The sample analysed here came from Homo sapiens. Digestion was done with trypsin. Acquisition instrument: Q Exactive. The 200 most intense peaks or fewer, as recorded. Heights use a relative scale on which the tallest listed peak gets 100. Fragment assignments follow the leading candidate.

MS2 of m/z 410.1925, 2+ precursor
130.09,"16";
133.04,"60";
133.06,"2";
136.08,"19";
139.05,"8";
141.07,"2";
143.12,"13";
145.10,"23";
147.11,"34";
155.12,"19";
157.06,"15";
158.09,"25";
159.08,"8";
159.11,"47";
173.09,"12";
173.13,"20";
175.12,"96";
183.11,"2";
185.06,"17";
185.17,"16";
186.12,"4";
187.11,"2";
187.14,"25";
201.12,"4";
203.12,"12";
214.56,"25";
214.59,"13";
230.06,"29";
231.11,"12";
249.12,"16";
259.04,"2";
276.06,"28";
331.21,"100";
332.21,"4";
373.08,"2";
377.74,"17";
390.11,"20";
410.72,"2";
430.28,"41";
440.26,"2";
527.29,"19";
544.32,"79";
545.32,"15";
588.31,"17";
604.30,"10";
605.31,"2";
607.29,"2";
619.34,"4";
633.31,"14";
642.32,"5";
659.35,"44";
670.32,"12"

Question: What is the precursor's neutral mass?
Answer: Multiplying (m/z − 1.00728) by 2 gives a neutral mass of 818.370 Da.

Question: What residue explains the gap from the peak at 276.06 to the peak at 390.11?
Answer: Here the gap is 114.05, a match for asparagine (N) with its residue mass of 114.04.

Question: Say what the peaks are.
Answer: 175.12 y1 +R, 331.21 y3 +GV, 430.28 y4 +V, 544.32 y5 +N, 659.35 y6 +N[Deamidated], 276.06 b2 +C[Carbamidomethyl]N[Deamidated], 390.11 b3 +N, 158.09 y1-NH3, 527.29 y5-NH3, 642.32 y6-NH3, 259.04 b2-NH3, 373.08 b3-NH3, 133.04 a1, 332.21 y3 isotope, 545.32 y5 isotope

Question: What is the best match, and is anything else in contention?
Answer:
- C[Carbamidomethyl]N[Deamidated]NVGVR, 0.99

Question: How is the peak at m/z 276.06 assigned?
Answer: That's b2 at m/z 276.06, in other words the first 2 residues (CN), charge 1+.

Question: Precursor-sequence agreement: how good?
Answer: The calculated m/z comes out at 410.1925, for an error of 0.0 ppm.

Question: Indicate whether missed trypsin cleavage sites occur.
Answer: The peptide contains none.